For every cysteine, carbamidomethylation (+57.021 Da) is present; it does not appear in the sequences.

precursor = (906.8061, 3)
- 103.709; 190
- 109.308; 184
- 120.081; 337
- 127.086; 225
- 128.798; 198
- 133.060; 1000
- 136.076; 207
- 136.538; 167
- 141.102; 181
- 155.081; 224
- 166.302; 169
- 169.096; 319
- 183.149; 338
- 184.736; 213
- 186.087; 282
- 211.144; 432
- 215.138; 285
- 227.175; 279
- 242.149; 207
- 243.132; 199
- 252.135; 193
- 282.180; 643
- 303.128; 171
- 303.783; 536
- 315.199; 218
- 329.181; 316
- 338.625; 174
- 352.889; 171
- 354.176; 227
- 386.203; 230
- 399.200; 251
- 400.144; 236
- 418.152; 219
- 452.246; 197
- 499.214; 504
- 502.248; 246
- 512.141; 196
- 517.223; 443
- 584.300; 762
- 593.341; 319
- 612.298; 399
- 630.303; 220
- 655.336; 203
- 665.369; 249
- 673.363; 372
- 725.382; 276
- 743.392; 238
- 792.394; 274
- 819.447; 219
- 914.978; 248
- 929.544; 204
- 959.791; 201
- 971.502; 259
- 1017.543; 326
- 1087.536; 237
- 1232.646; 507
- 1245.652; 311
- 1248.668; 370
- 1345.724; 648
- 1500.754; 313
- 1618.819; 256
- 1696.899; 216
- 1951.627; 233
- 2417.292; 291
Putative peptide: SAGSDVLLFPLSEGPPFVIHAPTGPVN, 99%
Monoisotopic mass: 2717.4065 Da | Mass error: -3.7 ppm | Intensity explained: 56% | Cleavages seen: 15 of 26 | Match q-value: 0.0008 | From protein: Aminopeptidase W07G4.4 (LOC116302420, A0A6P8IMG4) | Position in protein: 55-81 | Specificity: one end was not made by the enzyme | Residues the ladder does not order: S1-S4, P10-L11, S12-G14, P16-I19, P22-T23, P25-V26
Annotated peaks:
- 103.709; 190 [n/a]
- 109.308; 184 [n/a]
- 120.081; 337 [F immonium]
- 127.086; 225 [int(GP-28)]
- 128.798; 198 [n/a]
- 133.060; 1000 [y1]
- 136.076; 207 [n/a]
- 136.538; 167 [n/a]
- 141.102; 181 [int(AP-28)]
- 155.081; 224 [int(GP)]
- 166.302; 169 [n/a]
- 169.096; 319 [int(AP)]
- 183.149; 338 [int(PL-28)]
- 184.736; 213 [n/a]
- 186.087; 282 [n/a]
- 211.144; 432 [int(PL)]
- 215.138; 285 [n/a]
- 227.175; 279 [int(LL)]
- 242.149; 207 [n/a]
- 243.132; 199 [n/a]
- 252.135; 193 [int(GPP)]
- 282.180; 643 [n/a]
- 303.128; 171 [b4]
- 303.783; 536 [n/a]
- 315.199; 218 [n/a]
- 329.181; 316 [y3]
- 338.625; 174 [n/a]
- 352.889; 171 [n/a]
- 354.176; 227 [n/a]
- 386.203; 230 [y4]
- 399.200; 251 [int(GPPF)]
- 400.144; 236 [b5-18]
- 418.152; 219 [b5]
- 452.246; 197 [int(PTGPV)]
- 499.214; 504 [b6-18]
- 502.248; 246 [n/a]
- 512.141; 196 [n/a]
- 517.223; 443 [b6]
- 584.300; 762 [y6]
- 593.341; 319 [n/a]
- 612.298; 399 [b7-18]
- 630.303; 220 [b7]
- 655.336; 203 [y7]
- 665.369; 249 [int(PFVIHA)]
- 673.363; 372 [y13^2]
- 725.382; 276 [b8-18]
- 743.392; 238 [b8]
- 792.394; 274 [y8]
- 819.447; 219 [n/a]
- 914.978; 248 [y18^2]
- 929.544; 204 [n/a]
- 959.791; 201 [n/a]
- 971.502; 259 [n/a]
- 1017.543; 326 [n/a]
- 1087.536; 237 [n/a]
- 1232.646; 507 [n/a]
- 1245.652; 311 [n/a]
- 1248.668; 370 [y12]
- 1345.724; 648 [y13]
- 1500.754; 313 [n/a]
- 1618.819; 256 [y16]
- 1696.899; 216 [n/a]
- 1951.627; 233 [n/a]
- 2417.292; 291 [n/a]

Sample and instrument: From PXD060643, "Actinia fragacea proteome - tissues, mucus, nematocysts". The sample originates from Actinia fragacea. Conditions of this sample: extract: SDT buffer protein extract, trypsin digest. Enzyme used for proteolysis: trypsin. Run on Q Exactive HF, fragmented with HCD.